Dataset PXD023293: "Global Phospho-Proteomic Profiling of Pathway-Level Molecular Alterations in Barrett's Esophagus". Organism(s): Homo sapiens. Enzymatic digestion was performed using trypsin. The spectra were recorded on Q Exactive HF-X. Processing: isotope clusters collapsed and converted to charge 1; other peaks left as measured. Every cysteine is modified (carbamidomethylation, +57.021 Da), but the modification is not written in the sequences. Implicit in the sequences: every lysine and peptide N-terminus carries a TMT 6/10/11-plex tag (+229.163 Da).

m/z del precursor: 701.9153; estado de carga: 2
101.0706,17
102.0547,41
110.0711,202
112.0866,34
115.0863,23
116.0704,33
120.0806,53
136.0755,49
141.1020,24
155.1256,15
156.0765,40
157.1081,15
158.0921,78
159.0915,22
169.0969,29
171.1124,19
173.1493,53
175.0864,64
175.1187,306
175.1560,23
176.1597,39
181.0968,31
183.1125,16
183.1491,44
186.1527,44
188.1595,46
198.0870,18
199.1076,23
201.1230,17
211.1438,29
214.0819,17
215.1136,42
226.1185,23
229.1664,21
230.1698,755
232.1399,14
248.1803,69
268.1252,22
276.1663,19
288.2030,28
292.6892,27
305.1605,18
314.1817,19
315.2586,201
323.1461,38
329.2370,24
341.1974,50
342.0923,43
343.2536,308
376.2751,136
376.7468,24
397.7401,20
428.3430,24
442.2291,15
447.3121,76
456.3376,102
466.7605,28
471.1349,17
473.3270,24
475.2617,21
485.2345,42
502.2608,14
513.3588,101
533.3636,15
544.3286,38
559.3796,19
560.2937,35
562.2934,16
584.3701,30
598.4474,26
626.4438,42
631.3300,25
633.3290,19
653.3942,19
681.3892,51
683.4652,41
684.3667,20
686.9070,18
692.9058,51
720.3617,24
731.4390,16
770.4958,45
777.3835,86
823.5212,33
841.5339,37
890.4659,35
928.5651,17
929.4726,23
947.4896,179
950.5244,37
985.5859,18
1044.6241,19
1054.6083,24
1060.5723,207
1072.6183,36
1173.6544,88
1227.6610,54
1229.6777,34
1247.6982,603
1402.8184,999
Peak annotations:
1402.82,precursor
230.17,tag ion
343.25,b1
175.12,y1
1060.57,y12
315.26,a1
947.49,y11
456.34,b2
513.36,b3
777.38,y9
158.09,y1-NH3
692.91,precursor-H2O++
770.50,b6
215.11,y2-NH3
626.44,b4
683.47,b5
841.53,b7
1072.62,b10
890.47,y10
112.09,immonium R-NH3
823.52,b7-H2O
598.45,a4
1054.61,b10-H2O
428.34,a2
720.36,y8
929.47,y11-H2O
475.26,y5
314.18,y3-NH3
1044.62,a10
633.33,y7
985.59,b9
928.57,b8
562.29,y6
157.11,y1-H2O
232.14,y2
Candidate: LLGLGSASGSVGR
Assignment confidence: confident, 99%
Modified residues: only the fixed ones; Intensity explained: 58%; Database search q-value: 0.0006; From protein: Multiple myeloma tumor-associated protein 2 (MMTAG2, Q9BU76); Species: Homo sapiens; Observed mass: 1401.816 Da; Stretches of unproven order: none